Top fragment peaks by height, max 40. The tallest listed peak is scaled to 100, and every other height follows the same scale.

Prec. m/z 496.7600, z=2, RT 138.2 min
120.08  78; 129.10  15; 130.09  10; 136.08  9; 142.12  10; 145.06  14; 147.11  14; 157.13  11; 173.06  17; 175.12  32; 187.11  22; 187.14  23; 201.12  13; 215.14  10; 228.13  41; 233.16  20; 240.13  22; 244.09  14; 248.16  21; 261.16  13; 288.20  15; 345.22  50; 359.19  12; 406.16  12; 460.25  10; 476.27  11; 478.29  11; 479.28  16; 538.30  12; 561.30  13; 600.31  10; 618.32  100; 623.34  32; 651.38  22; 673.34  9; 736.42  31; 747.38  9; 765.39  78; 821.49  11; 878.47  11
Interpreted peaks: y6 at 618.32; imm. F at 120.08; y7 at 765.39; y3 at 345.22; b2 at 228.13; y1 at 175.12; internal-LF-CO at 233.16; internal-DG at 173.06; y2 at 288.20; internal-DG-CO at 145.06; internal-LF at 261.16; y5 at 561.30; y8 at 878.47; y6-H2O at 600.31; y4 at 460.25; y7-H2O at 747.38
Candidates, best first:
1. (carb)-ALFGTDGIR 99%
Molecular formula: C43H69N13O14; Error: -3.3 ppm; Share of listed intensity explained: 58%; From protein: Nucleoside diphosphate kinase homolog 7 (NME7, Q9Y5B8); Species: Homo sapiens

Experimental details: The sample was obtained from Homo sapiens. Sample conditions: run type: fraction series; strain: HEK293; material: cells; dose: 250 µg peptide; fraction: 01. For digestion, trypsin was used. Peptide fragmentation: HCD.